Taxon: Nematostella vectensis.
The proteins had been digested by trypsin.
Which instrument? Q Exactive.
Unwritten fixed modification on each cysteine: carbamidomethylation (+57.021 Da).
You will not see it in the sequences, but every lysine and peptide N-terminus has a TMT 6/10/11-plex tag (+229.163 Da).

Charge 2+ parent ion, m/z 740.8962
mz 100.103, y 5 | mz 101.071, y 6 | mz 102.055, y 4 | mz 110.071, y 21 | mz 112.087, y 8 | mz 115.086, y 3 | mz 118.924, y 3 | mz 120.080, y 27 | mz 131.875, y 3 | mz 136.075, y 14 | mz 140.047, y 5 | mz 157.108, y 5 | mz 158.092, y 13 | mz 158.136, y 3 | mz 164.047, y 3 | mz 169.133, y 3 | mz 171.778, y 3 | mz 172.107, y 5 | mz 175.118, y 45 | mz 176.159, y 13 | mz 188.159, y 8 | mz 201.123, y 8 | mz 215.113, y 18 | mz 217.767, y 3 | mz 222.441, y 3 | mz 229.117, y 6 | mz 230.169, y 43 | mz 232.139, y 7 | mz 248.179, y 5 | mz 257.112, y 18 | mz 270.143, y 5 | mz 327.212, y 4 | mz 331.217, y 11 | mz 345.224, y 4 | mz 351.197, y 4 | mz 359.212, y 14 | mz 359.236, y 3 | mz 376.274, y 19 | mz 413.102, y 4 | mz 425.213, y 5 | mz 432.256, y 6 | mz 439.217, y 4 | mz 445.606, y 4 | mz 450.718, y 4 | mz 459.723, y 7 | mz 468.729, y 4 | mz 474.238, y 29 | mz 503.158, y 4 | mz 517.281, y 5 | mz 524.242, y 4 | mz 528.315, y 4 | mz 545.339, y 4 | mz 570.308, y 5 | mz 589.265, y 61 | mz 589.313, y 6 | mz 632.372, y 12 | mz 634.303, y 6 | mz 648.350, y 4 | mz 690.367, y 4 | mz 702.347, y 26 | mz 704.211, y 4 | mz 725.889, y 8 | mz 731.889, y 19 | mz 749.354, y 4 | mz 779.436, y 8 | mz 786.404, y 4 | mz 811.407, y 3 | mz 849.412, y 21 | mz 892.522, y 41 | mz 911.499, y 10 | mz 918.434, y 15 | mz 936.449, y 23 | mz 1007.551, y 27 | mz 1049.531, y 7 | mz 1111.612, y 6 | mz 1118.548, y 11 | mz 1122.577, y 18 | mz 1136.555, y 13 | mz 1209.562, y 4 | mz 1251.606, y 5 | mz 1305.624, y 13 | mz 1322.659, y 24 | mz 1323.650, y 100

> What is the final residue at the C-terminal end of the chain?
R = arginine.

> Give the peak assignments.
589.265 is b3 | 175.118 is y1 | 230.169 is tag ion | 892.522 is y8 | 474.238 is b2 | 120.080 is Imm-F | 1007.551 is y9 | 702.347 is b4 | 936.449 is b6 | 849.412 is b5 | 731.889 is prec-H2O++ | 215.113 is y2-NH3 | 1122.577 is y10 | 918.434 is b6-H2O | 359.212 is b1 | 1136.555 is b8 | 158.092 is y1-NH3 | 632.372 is y6 | 331.217 is a1 | 1118.548 is b8-H2O | 201.123 is SL internal | 112.087 is Imm-R-NH3 | 779.436 is y7 | 1049.531 is b7 | 232.139 is y2 | 432.256 is y4 | 229.117 is DL internal | 157.108 is y1-H2O | 545.339 is y5 | 327.212 is y3-H2O | 102.055 is Imm-E | 345.224 is y3 | 528.315 is y5-NH3

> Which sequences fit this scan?
1. EDDLFSLSIGR, probability 99%